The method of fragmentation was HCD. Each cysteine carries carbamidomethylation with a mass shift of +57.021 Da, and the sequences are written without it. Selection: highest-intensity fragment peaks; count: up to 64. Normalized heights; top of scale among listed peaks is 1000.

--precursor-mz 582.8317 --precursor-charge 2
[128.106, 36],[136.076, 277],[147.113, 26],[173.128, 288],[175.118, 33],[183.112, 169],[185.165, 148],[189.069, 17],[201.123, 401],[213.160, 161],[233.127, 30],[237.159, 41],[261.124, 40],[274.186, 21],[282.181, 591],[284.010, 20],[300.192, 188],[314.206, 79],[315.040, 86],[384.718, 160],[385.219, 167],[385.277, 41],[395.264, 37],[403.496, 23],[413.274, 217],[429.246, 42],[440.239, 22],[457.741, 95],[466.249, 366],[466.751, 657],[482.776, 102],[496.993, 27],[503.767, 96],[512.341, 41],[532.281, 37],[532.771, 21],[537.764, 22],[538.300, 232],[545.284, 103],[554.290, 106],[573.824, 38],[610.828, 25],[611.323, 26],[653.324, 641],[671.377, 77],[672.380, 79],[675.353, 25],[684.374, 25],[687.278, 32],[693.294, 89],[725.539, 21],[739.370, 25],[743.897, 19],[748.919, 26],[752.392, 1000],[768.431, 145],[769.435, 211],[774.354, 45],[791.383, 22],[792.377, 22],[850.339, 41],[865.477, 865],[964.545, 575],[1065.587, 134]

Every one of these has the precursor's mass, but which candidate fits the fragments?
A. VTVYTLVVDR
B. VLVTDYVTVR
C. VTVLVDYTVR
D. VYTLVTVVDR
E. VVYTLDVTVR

C, namely VTVLVDYTVR.

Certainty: very strong
Fragment matches: [(136.076, "Imm-Y"), (173.128, "a2"), (175.118, "y1"), (183.112, "b2-H2O"), (185.165, "int(VL-CO)"), (201.123, "b2"), (213.160, "int(VL)"), (274.186, "y2"), (282.181, "b3-H2O"), (300.192, "b3"), (314.206, "int(TVL)"), (395.264, "b4-H2O"), (413.274, "b4"), (482.776, "y8++"), (512.341, "b5"), (538.300, "y4"), (573.824, "precursor-H2O++"), (653.324, "y5"), (752.392, "y6"), (865.477, "y7"), (964.545, "y8"), (1065.587, "y9")]